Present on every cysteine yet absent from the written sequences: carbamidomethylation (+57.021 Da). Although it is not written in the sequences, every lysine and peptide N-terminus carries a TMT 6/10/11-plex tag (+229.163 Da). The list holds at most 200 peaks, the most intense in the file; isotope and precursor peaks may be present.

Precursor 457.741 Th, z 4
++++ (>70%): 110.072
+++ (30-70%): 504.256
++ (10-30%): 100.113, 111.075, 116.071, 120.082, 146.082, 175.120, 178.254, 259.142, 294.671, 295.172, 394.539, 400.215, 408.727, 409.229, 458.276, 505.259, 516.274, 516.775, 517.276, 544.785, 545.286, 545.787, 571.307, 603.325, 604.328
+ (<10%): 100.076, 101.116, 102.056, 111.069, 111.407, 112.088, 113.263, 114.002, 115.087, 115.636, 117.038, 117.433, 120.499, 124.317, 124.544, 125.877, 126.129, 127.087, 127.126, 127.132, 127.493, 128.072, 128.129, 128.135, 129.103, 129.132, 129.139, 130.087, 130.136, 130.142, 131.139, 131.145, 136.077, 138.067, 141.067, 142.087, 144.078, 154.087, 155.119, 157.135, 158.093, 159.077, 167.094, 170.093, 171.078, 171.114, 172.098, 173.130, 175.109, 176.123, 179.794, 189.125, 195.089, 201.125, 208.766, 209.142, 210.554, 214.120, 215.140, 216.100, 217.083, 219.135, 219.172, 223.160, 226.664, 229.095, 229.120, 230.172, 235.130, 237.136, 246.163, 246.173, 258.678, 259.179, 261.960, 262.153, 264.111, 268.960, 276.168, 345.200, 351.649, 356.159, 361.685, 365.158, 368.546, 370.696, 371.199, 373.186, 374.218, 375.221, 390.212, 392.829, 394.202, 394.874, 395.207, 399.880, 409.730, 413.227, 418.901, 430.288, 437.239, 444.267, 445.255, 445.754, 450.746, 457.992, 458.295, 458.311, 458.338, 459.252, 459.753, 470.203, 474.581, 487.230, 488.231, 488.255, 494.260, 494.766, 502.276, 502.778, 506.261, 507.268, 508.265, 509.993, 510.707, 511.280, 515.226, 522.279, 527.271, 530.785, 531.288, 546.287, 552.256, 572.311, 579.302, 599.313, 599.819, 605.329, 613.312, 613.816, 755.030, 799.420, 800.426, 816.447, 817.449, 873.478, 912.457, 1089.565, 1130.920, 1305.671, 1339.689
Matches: {"RSDIDTNGHVNNTR": 0.99}
Modifications: only the fixed ones | Molecular formula: C70[13C]4H123N26[15N]O27 | Calculated monoisotopic mass: 1826.9186 Da | Bonds covered: 9 of 13 | Protein: Acyl-ACP thioesterase (Dhaf_3168, B8G1D8) | Position in protein: 161-174
Labelled peaks:
110.07,imm H
111.08,imm H 13C
112.09,imm R-NH3
126.13,reporter ion
127.13,reporter ion
127.13,reporter ion
128.13,reporter ion
128.14,reporter ion
129.13,reporter ion
129.14,reporter ion
130.14,reporter ion
130.14,reporter ion
131.14,reporter ion
131.15,reporter ion
158.09,y1-NH3
167.09,int(GH-CO)
175.12,y1
176.12,y1 13C
195.09,int(GH)
201.13,int(DI-CO)
209.14,int(HV-CO)
214.12,int(VN)
216.10,int(TN)
217.08,int(DT)
229.10,int(NN)
229.12,int(DI)
230.17,intact tag
237.14,int(HV)
259.14,y2-NH3
276.17,y2
294.67,b3++
295.17,b3++ 13C
370.70,y6++
373.19,y3-NH3
390.21,y3
400.22,b5-NH3++
408.73,b5++
409.23,b5++ 13C
409.73,b5++ 13C2
487.23,y4-NH3
504.26,y4
505.26,y4 13C
506.26,y4 13C2
516.27,b7++
544.79,b8++
571.31,b3-NH3
572.31,b3-NH3 13C
603.33,y5
604.33,y5 13C
605.33,y5 13C2
613.31,b9++
613.82,b9++ 13C
799.42,b5-NH3
800.43,b5-NH3 13C
816.45,b5
817.45,b5 13C

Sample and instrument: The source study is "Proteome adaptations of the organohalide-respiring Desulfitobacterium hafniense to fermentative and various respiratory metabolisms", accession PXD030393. The sample analysed here came from Desulfitobacterium hafniense DCB-2. Sample conditions: strain: DCB-2; material: cells; extract: OFF-Gel peptide fraction; fraction: 10. Protease for the digest: trypsin. Fragment spectra were generated by HCD and measured on Orbitrap Fusion Lumos.